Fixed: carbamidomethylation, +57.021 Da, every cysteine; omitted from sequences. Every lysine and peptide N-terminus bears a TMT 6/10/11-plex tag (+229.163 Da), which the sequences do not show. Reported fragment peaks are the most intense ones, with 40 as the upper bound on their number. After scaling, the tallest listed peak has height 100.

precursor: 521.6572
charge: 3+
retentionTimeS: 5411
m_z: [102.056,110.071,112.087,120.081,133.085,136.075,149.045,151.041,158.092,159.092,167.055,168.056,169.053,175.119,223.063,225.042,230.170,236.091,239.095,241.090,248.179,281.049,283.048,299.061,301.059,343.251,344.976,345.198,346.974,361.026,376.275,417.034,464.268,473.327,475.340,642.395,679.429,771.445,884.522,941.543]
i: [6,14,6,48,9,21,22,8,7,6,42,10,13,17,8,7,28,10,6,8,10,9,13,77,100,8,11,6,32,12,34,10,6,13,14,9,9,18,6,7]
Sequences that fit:
#1 ILGEELGFVK: 99%
Formula: C68[13C]8H125N13[15N]2O19
Mass error: +0.8 ppm
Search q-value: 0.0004
Source protein: Apolipoprotein B (APOB, E1BNR0)
Species: Bos taurus
Order not shown by the fragments: L2-E4
Assigned peaks:
| m/z | ion |
|---|---|
| 376.28 | y(1) |
| 475.34 | y(2) |
| 679.43 | y(4) |
| 343.25 | b(1) |
| 642.40 | b(4) |
| 771.45 | b(5) |
| 884.52 | b(6) |
| 941.54 | b(7) |
| 102.06 | Imm-E |
| 120.08 | Imm-F |
| 230.17 | cleaved tag |

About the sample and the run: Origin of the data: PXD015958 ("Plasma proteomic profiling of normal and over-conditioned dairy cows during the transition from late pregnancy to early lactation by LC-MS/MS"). Sample organism: Bos taurus. Sample details: strain: Holstein; material: blood plasma. Proteins were subjected to digestion with trypsin. What were the spectra measured on? Q Exactive Plus.